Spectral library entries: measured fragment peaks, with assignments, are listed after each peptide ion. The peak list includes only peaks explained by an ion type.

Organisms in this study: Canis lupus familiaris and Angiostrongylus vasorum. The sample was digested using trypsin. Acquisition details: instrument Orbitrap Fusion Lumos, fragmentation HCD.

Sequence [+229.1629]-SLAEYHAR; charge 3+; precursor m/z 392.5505
102.055=15 immonium E
110.071=34 immonium H
112.086=3 immonium R-17
136.075=61 immonium Y
158.092=7 y(1)-17
175.118=54 y(1)
181.108=7 int HA-28
192.110=41 y(3)^2+
209.102=21 int HA
229.129=9 y(2)-17
230.169=23 whole tag
246.155=62 y(2)
265.128=4 y(4)-17^2+
273.134=8 int YH-28
273.642=4 y(4)^2+
289.206=18 a(1)
301.129=25 int YH
317.201=83 b(1)
329.158=3 y(5)-18^2+
366.187=15 y(3)-17
372.166=5 int YHA
383.214=56 y(3)
402.290=38 a(2)
412.160=7 int EYH-18
412.275=9 b(2)-18
430.171=5 int EYH
430.285=100 b(2)
473.327=18 a(3)
501.322=73 b(3)
529.250=5 y(4)-17
546.277=31 y(4)
602.370=21 a(4)
630.364=40 b(4)
657.309=11 y(5)-18
675.319=12 y(5)
746.357=8 y(6)
P(correct): 0.99

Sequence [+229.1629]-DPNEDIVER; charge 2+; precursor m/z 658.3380
158.092=9 y(1)-17
175.118=36 y(1)
230.169=24 whole tag
345.196=35 b(1)
456.172=12 int PNED
516.313=24 y(4)
800.361=60 b(5)
913.445=20 b(6)
971.476=100 y(8)
1141.560=10 b(8)
P(correct): 0.95

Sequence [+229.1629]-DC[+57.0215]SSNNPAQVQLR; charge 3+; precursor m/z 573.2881
141.102=5 int PA-28
169.096=4 int PA
175.118=22 y(1)
200.102=4 int AQ
228.133=5 int QV
230.169=5 whole tag
271.175=9 y(2)-17
288.202=8 y(2)
297.154=11 int PAQ
299.169=4 int AQV
345.195=13 b(1)
356.192=4 int QVQ
399.234=5 y(3)-17
406.241=13 y(7)^2+
416.260=15 y(3)
477.231=8 a(2)
505.226=29 b(2)
515.328=32 y(4)
564.263=14 a(3)
592.258=33 b(3)
626.360=17 y(5)-17
643.387=92 y(5)
651.295=14 a(4)
661.279=17 b(4)-18
679.290=24 b(4)
697.397=6 y(6)-17
714.424=49 y(6)
765.337=11 a(5)
775.321=7 b(5)-18
793.333=56 b(5)
794.449=6 y(7)-17
811.476=100 y(7)
879.380=11 a(6)
890.349=18 b(6)-17
907.375=55 b(6)
925.521=5 y(8)
P(correct): 0.99

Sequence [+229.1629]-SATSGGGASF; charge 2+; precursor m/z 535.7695
120.080=11 immonium F
166.086=45 y(1)
230.170=43 whole tag
253.117=49 y(2)
388.238=11 b(2)
489.286=16 b(3)
576.318=14 b(4)
633.338=15 b(5)
690.361=27 b(6)
719.389=13 a(7)
747.381=100 b(7)
790.425=35 a(8)
818.419=30 b(8)
P(correct): 0.99